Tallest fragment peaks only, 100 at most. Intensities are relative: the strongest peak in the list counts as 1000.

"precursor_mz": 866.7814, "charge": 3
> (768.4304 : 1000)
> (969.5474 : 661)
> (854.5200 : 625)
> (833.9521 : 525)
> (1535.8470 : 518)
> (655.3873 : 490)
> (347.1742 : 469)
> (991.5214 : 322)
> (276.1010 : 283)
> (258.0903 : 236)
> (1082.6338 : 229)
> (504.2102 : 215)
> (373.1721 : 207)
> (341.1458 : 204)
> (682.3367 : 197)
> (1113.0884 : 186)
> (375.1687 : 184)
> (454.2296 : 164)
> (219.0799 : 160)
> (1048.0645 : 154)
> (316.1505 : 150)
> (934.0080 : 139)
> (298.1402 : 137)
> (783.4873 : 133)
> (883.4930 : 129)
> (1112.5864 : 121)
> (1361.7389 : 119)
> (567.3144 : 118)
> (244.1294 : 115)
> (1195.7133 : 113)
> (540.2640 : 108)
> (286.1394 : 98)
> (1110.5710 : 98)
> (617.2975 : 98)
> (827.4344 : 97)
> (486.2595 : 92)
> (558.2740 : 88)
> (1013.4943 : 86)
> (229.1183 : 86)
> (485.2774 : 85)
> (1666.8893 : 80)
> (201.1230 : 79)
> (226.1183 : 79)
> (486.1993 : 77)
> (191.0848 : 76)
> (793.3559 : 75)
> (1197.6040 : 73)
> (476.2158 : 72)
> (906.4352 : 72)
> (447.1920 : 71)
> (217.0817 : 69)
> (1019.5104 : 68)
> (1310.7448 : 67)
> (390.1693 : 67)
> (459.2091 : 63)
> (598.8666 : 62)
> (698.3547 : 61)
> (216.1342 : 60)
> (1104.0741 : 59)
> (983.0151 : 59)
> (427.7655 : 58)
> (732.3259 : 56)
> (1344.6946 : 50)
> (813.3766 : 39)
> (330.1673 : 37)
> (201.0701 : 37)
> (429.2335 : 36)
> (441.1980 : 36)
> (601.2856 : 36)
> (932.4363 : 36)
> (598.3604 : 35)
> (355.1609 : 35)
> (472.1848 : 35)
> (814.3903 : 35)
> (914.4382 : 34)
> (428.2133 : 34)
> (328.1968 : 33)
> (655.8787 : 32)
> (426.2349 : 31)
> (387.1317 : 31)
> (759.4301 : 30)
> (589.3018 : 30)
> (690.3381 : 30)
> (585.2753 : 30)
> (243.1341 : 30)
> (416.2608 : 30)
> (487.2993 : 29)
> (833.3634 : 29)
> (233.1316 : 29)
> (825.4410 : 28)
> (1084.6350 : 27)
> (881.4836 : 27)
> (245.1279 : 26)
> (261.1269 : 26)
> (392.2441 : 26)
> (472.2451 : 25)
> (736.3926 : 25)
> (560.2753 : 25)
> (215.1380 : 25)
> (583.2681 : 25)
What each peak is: y4 (416.2608); y5 (487.2993); y7 (655.3873); y7^2+ (328.1968); y8 (783.4873); y8^2+ (392.2441); y9 (854.5200); y9^2+ (427.7655); y10 (969.5474); y10^2+ (485.2774); y11 (1082.6338); y12 (1195.7133); y12^2+ (598.3604); y13 (1310.7448); y13^2+ (655.8787); y15 (1535.8470); y15^2+ (768.4304); y16 (1666.8893); y16^2+ (833.9521); y17^2+ (883.4930); y18^2+ (934.0080); y19^2+ (991.5214); y20^2+ (1048.0645); y21^2+ (1112.5864); b2 (219.0799); b3 (276.1010); b4 (375.1687); b5 (504.2102); b6 (617.2975); b7 (732.3259); b8 (833.3634); b9 (932.4363); y15-18^2+ (759.4301); y16-17^2+ (825.4410); y19-17^2+ (983.0151); y21-17^2+ (1104.0741); b2-18 (201.0701); b3-18 (258.0903); b5-18 (486.1993); b9-18 (914.4382); a2 (191.0848); a4 (347.1742); a5 (476.2158); a6 (589.3018); internal TV (201.1230); internal EI-28 (215.1380); internal DT (217.0817); internal PQ (226.1183); internal VE (229.1183); internal EI (243.1341); internal SGV (244.1294); internal GVE (286.1394); internal DTV-18 (298.1402); internal DTV (316.1505); internal IDT (330.1673); internal PQD (341.1458); internal SGVE (373.1721); internal IDTV (429.2335); internal DTVM (447.1920); internal PQDL (454.2296); internal EIDT (459.2091); internal MPQD (472.1848); internal PQDLI (567.3144); internal PQDLIN(+0.98) (682.3367); y21^2+ isotope (1113.0884)
Putative peptide: MSGVEIDTVMPQDLIN(+0.98)AKPAAAAVR (confidence 99%)
Molecular formula: C111H188N30O37S2
Precursor mass error: +1.2 ppm
Intensity explained: 85%
Bonds covered: 18 of 24
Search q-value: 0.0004
Protein match: DNA-directed RNA polymerase subunit beta (rpoB, A1B015)
Position in protein: 503-527
Precursor neutral mass: 2597.322 Da

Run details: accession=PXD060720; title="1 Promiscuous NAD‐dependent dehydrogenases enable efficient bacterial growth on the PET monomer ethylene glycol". Species sampled: Paracoccus denitrificans SD1. Experimental condition: material: cells. Proteins were digested with trypsin. Spectra were recorded on Orbitrap Exploris 480 using HCD fragmentation.